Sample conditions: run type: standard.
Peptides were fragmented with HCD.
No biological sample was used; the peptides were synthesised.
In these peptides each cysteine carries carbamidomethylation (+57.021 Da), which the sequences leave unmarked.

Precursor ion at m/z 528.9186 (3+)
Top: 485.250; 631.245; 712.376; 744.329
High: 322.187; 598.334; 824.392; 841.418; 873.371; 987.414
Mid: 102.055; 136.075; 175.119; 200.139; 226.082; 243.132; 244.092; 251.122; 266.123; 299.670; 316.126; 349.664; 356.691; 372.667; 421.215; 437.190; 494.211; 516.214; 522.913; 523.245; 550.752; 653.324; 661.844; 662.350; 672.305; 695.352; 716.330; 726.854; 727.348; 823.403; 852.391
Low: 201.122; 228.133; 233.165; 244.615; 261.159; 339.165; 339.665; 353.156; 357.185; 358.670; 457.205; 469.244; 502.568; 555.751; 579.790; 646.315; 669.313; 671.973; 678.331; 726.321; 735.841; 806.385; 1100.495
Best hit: HQSYDIENLYFR
How sure: firm
PTMs: none; Chemical formula: C72H101N19O22; Calculated mass: 1583.7369 Da; Backbone bonds with an ion: 10 of 11; Measured neutral mass: 1583.734 Da; Stretches of unproven order: H1-Q2
Assigned peaks: 102.055 (immonium E), 136.075 (immonium Y), 175.119 (y1), 200.139 (internal NL-CO), 226.082 (internal EN-H2O), 228.133 (internal NL), 243.132 (internal IE), 244.092 (internal EN), 266.123 (b2), 299.670 (y4^2), 316.126 (b5^2), 322.187 (y2), 353.156 (b3), 356.691 (y5^2), 372.667 (b6^2), 421.215 (y6^2), 437.190 (b7^2), 469.244 (y7-NH3^2), 485.250 (y3), 494.211 (b8^2), 516.214 (b4), 522.913 (parent-H2O^3), 523.245 (parent-NH3^3), 550.752 (b9^2), 598.334 (y4), 631.245 (b5), 695.352 (y5-NH3), 712.376 (y5), 716.330 (a6), 726.321 (b6-H2O), 744.329 (b6), 823.403 (y6-H2O), 824.392 (y6-NH3), 841.418 (y6), 873.371 (b7), 987.414 (b8), 1100.495 (b9)